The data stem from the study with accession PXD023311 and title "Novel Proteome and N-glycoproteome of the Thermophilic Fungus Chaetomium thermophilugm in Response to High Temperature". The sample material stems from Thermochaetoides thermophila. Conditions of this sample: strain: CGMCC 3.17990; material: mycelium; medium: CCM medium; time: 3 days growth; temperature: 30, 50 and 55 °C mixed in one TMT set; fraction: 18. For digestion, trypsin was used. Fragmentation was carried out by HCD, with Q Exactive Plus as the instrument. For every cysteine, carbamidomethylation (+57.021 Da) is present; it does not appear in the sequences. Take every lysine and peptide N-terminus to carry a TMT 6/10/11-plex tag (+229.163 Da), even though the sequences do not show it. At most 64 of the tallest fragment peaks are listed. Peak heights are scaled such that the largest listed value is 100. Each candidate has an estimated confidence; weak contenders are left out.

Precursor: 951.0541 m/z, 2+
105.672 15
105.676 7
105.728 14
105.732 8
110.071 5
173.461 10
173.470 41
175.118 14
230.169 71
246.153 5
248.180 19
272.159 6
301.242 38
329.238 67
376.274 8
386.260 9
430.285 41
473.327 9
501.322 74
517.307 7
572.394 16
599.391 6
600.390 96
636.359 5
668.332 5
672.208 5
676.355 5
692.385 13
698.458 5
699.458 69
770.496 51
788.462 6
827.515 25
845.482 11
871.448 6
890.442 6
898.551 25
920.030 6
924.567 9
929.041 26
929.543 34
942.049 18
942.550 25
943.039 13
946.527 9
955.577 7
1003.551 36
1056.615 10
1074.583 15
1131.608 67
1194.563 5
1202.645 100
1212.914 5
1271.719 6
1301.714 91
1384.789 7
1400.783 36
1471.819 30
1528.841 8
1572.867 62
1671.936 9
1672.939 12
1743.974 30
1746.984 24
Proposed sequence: VTAVVAGAGTGGTITGIAR
Certainty: 99%
Mods: only the fixed ones | Monoisotopic mass: 1900.0945 Da | Mass error: -0.4 ppm | Share of listed intensity explained: 76% | Protein match: Cystathionine beta-synthase (CTHT_0022050, G0S402) | Precursor neutral mass: 1900.094 Da
Identified fragments:
175.12 → y1
246.15 → y2
517.31 → y5
788.46 → y8
845.48 → y9
946.53 → y10
1003.55 → y11
1074.58 → y12
1131.61 → y13
1202.65 → y14
1301.71 → y15
1400.78 → y16
1471.82 → y17
1572.87 → y18
329.24 → b1
430.29 → b2
501.32 → b3
600.39 → b4
699.46 → b5
770.50 → b6
827.52 → b7
898.55 → b8
955.58 → b9
1056.62 → b10
1271.72 → b13
1384.79 → b14
692.39 → y16-NH3++
301.24 → a1
473.33 → a3
572.39 → a4
942.05 → precursor-H2O++
272.16 → int(TAV)
230.17 → intact tag
942.55 → precursor-H2O++ isotope